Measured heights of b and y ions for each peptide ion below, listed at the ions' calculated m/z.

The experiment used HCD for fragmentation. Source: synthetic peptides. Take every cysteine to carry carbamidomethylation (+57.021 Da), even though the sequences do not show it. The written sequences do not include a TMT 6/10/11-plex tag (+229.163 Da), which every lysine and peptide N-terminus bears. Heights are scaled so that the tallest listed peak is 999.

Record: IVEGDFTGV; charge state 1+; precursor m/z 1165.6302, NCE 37
Masse 276.155 Int. 10 (y3)
Masse 343.254 Int. 999 (b1)
Masse 442.323 Int. 450 (b2)
Masse 571.365 Int. 330 (b3)
Masse 628.387 Int. 90 (b4)
Masse 743.414 Int. 769 (b5)
Masse 890.482 Int. 90 (b6)
Masse 991.530 Int. 40 (b7)
Masse 1048.551 Int. 30 (b8)

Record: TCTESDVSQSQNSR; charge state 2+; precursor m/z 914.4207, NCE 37
Masse 175.119 Int. 190 (y1)
Masse 262.151 Int. 80 (y2)
Masse 331.218 Int. 300 (b1)
Masse 376.194 Int. 80 (y3)
Masse 491.249 Int. 160 (b2)
Masse 504.252 Int. 60 (y4)
Masse 591.284 Int. 120 (y5)
Masse 592.296 Int. 140 (b3)
Masse 719.343 Int. 70 (y6)
Masse 721.339 Int. 240 (b4)
Masse 806.375 Int. 180 (y7)
Masse 808.371 Int. 70 (b5)
Masse 923.398 Int. 999 (b6)
Masse 1020.470 Int. 100 (y9)
Masse 1022.466 Int. 310 (b7)
Masse 1107.503 Int. 210 (y10)
Masse 1109.498 Int. 150 (b8)
Masse 1236.545 Int. 120 (y11)
Masse 1237.557 Int. 160 (b9)
Masse 1324.589 Int. 50 (b10)
Masse 1337.593 Int. 160 (y12)
Masse 1452.647 Int. 40 (b11)
Masse 1497.623 Int. 250 (y13)
Masse 1566.690 Int. 40 (b12)

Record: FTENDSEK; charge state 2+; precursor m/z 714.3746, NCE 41
Masse 376.276 Int. 799 (y1)
Masse 377.239 Int. 559 (b1)
Masse 478.286 Int. 270 (b2)
Masse 505.318 Int. 200 (y2)
Masse 592.350 Int. 999 (y3)
Masse 607.329 Int. 250 (b3)
Masse 707.377 Int. 240 (y4)
Masse 721.372 Int. 100 (b4)
Masse 821.420 Int. 250 (y5)
Masse 836.399 Int. 859 (b5)
Masse 923.431 Int. 80 (b6)
Masse 950.463 Int. 100 (y6)
Masse 1051.510 Int. 360 (y7)
Masse 1052.473 Int. 350 (b7)

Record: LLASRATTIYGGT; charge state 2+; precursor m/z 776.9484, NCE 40
Masse 120.066 Int. 230 (y1)
Masse 177.087 Int. 200 (y2)
Masse 234.108 Int. 30 (y3)
Masse 343.254 Int. 999 (b1)
Masse 397.172 Int. 100 (y4)
Masse 421.276 Int. 40 (b6(2+))
Masse 456.338 Int. 480 (b2)
Masse 471.800 Int. 70 (b7(2+))
Masse 510.256 Int. 20 (y5)
Masse 522.324 Int. 390 (b8(2+))
Masse 527.375 Int. 450 (b3)
Masse 578.866 Int. 210 (b9(2+))
Masse 614.407 Int. 190 (b4)
Masse 660.398 Int. 140 (b10(2+))
Masse 688.909 Int. 130 (b11(2+))
Masse 717.419 Int. 80 (b12(2+))
Masse 770.509 Int. 40 (b5)
Masse 939.489 Int. 20 (y9)
Masse 942.593 Int. 30 (b7)
Masse 1043.641 Int. 100 (b8)
Masse 1097.559 Int. 110 (y11)
Masse 1156.725 Int. 50 (b9)
Masse 1210.643 Int. 190 (y12)
Masse 1319.788 Int. 10 (b10)

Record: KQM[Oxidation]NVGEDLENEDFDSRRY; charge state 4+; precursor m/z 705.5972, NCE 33
Masse 182.081 Int. 40 (y1)
Masse 247.645 Int. 30 (y3(2+))
Masse 291.161 Int. 999 (y4(2+))
Masse 294.218 Int. 110 (b1(2+))
Masse 338.182 Int. 40 (y2)
Masse 348.675 Int. 30 (y5(2+))
Masse 358.247 Int. 100 (b2(2+))
Masse 422.209 Int. 849 (y6(2+))
Masse 431.765 Int. 60 (b3(2+))
Masse 479.723 Int. 220 (y7(2+))
Masse 488.786 Int. 100 (b4(2+))
Masse 520.230 Int. 30 (y12(3+))
Masse 538.320 Int. 160 (b5(2+))
Masse 544.244 Int. 30 (y8(2+))
Masse 566.831 Int. 60 (b6(2+))
Masse 581.315 Int. 60 (y4)
Masse 587.428 Int. 50 (b1)
Masse 601.265 Int. 300 (y9(2+))
Masse 631.352 Int. 100 (b7(2+))
Masse 688.866 Int. 629 (b8(2+))
Masse 722.329 Int. 519 (y11(2+))
Masse 745.408 Int. 120 (b9(2+))
Masse 779.842 Int. 60 (y12(2+))
Masse 809.929 Int. 160 (b10(2+))
Masse 843.411 Int. 50 (y6)
Masse 872.874 Int. 150 (y14(2+))
Masse 922.408 Int. 20 (y15(2+))
Masse 931.472 Int. 30 (b12(2+))
Masse 979.430 Int. 30 (y16(2+))
Masse 988.985 Int. 100 (b13(2+))
Masse 1120.033 Int. 60 (b15(2+))

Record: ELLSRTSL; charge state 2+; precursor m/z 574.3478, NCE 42
Masse 132.102 Int. 190 (y1)
Masse 219.134 Int. 350 (y2)
Masse 282.161 Int. 10 (y5(2+))
Masse 320.182 Int. 70 (y3)
Masse 359.213 Int. 849 (b1)
Masse 414.761 Int. 400 (b5(2+))
Masse 465.285 Int. 80 (b6(2+))
Masse 472.297 Int. 999 (b2)
Masse 476.283 Int. 70 (y4)
Masse 508.801 Int. 340 (b7(2+))
Masse 563.315 Int. 200 (y5)
Masse 585.381 Int. 909 (b3)
Masse 672.413 Int. 370 (b4)
Masse 676.399 Int. 290 (y6)
Masse 789.483 Int. 350 (y7)

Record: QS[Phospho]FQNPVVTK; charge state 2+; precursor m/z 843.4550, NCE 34
Masse 358.229 Int. 609 (b1)
Masse 376.276 Int. 639 (y1)
Masse 477.323 Int. 799 (y2)
Masse 525.227 Int. 40 (b2)
Masse 576.392 Int. 519 (y3)
Masse 772.513 Int. 999 (y5)
Masse 800.354 Int. 70 (b4)
Masse 886.556 Int. 250 (y6)
Masse 914.397 Int. 150 (b5)
Masse 1014.615 Int. 100 (y7)
Masse 1161.683 Int. 110 (y8)